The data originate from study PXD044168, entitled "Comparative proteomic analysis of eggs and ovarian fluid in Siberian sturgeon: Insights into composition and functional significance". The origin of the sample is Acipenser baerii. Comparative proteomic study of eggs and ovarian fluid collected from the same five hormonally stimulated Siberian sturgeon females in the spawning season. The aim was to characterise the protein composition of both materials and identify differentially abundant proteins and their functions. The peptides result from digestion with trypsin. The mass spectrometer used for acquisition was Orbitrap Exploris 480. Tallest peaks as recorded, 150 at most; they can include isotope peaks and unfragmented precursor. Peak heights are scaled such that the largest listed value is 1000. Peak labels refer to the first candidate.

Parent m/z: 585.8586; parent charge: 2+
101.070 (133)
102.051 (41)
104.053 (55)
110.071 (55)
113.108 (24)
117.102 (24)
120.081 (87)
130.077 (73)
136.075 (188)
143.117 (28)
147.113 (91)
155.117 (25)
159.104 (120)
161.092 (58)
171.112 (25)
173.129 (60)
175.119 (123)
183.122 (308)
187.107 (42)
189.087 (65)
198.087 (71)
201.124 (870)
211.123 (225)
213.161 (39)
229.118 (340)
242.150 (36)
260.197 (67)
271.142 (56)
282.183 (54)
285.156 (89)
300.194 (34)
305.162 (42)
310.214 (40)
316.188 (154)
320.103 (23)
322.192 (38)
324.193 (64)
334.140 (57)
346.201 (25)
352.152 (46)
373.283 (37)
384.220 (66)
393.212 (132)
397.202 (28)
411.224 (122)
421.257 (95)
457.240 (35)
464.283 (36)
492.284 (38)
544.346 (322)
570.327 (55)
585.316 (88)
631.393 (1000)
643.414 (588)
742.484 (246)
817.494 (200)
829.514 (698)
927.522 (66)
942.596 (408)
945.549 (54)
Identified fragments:
- 147.11: y1
- 187.11: int. SV
- 201.12: a2
- 213.16: int. VL
- 229.12: b2
- 260.20: y2
- 271.14: int. VGN
- 282.18: int. VLS-H2O
- 285.16: int. GNL
- 300.19: int. VLS
- 324.19: b3-H2O
- 373.28: y3
- 411.22: b4-H2O
- 544.35: y5
- 643.41: y6
- 742.48: y7
- 829.51: y8
- 942.60: y9
Sequence: EVLSVVGNLLK, high
Modifications: none | Molecular formula: C53H95N13O16 | Cleavages seen: 8 of 10 | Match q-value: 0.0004